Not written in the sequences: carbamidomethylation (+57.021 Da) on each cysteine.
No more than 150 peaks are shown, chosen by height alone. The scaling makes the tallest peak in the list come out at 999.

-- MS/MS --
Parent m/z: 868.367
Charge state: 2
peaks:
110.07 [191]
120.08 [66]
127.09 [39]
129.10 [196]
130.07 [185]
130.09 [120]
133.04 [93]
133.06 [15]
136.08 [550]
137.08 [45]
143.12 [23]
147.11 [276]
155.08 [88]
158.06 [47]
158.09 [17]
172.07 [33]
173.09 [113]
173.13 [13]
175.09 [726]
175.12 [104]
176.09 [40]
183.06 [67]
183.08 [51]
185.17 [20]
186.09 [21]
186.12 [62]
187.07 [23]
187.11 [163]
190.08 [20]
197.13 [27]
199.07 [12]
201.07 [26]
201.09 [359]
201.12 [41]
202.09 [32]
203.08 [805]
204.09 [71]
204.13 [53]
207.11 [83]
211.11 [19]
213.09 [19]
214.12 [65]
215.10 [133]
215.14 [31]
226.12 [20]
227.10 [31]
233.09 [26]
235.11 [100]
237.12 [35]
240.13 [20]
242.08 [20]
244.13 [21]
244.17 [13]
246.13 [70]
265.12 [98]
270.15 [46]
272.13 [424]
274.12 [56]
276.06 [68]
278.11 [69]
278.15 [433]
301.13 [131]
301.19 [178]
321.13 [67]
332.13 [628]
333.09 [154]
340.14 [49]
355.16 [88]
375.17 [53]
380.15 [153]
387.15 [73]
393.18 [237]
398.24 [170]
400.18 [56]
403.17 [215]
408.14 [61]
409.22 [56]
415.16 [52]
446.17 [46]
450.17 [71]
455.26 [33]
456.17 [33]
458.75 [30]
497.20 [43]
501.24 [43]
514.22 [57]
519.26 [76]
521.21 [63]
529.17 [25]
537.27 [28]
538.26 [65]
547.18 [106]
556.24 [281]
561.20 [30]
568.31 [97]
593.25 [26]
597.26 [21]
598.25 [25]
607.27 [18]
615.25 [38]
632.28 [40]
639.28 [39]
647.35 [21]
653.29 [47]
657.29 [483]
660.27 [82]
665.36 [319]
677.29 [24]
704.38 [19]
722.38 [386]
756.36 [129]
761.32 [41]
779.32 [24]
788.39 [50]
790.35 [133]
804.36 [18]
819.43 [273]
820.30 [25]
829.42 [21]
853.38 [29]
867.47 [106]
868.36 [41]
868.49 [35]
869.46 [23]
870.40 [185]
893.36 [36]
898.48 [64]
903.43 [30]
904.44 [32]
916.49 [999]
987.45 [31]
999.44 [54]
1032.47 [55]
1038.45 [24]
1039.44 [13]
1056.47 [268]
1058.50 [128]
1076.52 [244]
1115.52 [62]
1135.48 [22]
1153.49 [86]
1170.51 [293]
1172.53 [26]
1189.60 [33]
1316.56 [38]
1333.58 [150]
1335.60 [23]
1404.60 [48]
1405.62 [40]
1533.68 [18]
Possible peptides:
1) MAEAYNGENVTYDMK | very strong, 99%
PTMs: none | Calculated monoisotopic mass: 1734.7229 Da | Share of listed intensity explained: 53% | Source protein: Gastrula zinc finger protein XlCGF17.1 (LOC118280325, A0A2H1V4N7) | Protein's organism: Spodoptera frugiperda
Peak labels: 203.08 (b2); 175.09 (a2); 332.13 (b3); 136.08 (Y immonium); 657.29 (y5); 278.15 (y2); 272.13 (AEA internal); 201.09 (AE internal); 1170.51 (y10); 556.24 (y4); 147.11 (y1); 1056.47 (y9); 393.18 (y3); 403.17 (b4); 129.10 (y1-H2O); 870.40 (y7); 380.15 (TYD internal); 1333.58 (y11); 756.36 (y6); 130.09 (y1-NH3); 173.09 (AE-CO internal); 235.11 (AY internal); 265.12 (TY internal); 1153.49 (y10-NH3); 207.11 (AY-CO internal); 204.09 (b2 13C); 278.11 (YN internal); 214.12 (NV internal); 186.12 (NV-CO internal); 400.18 (GENV internal); 999.44 (y8); 375.17 (y3-H2O); 415.16 (NGEN internal); 183.08 (AE-H2O internal); 1404.60 (y12); 137.08 (Y immonium 13C); 201.12 (VT internal); 868.36 (precursor 2+); 176.09 (a2 13C); 639.28 (y5-H2O); 1316.56 (y11-NH3); 237.12 (TY-CO internal); 172.07 (NG internal); 853.38 (y7-NH3); 1038.45 (y9-H2O); 187.07 (GE internal); 1039.44 (y9-NH3); 173.13 (VT-CO internal)

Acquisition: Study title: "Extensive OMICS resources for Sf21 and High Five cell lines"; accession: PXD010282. The study's record names Spodoptera frugiperda and Trichoplusia ni. The sample: strain: Sf21; material: cells; extract: tryptic peptides, high pH reversed-phase prefractionated; method: MaxQuant Andromeda peak list, HCD FTMS. Digest: trypsin. Fragments with a clear isotope pattern were recalculated as singly charged ions.